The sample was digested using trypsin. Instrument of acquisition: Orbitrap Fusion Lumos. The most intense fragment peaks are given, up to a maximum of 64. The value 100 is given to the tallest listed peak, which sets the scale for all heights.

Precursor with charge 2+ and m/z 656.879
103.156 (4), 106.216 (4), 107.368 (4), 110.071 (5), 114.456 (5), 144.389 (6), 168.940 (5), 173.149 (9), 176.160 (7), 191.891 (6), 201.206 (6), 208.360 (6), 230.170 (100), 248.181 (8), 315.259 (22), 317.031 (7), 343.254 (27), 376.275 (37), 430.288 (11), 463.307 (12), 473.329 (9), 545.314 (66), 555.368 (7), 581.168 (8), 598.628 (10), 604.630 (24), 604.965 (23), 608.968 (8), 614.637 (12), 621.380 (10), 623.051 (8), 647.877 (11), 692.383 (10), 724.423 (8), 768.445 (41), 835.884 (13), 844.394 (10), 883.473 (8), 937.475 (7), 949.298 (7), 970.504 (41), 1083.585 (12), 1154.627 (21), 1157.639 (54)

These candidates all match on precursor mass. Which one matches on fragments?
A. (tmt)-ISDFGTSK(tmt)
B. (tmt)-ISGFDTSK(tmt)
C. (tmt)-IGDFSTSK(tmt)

A, sequence (tmt)-ISDFGTSK(tmt). The b and y ions that match come to 11 for A, 7 for B and 5 for C.

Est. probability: 0.99
Peak identities: 230.170 (intact tag) | 315.259 (a1) | 343.254 (b1) | 376.275 (y1) | 430.288 (b2) | 463.307 (y2) | 545.314 (b3) | 621.380 (y4) | 647.877 (parent-18^2+) | 692.383 (b4) | 768.445 (y5) | 883.473 (y6) | 937.475 (b7) | 970.504 (y7)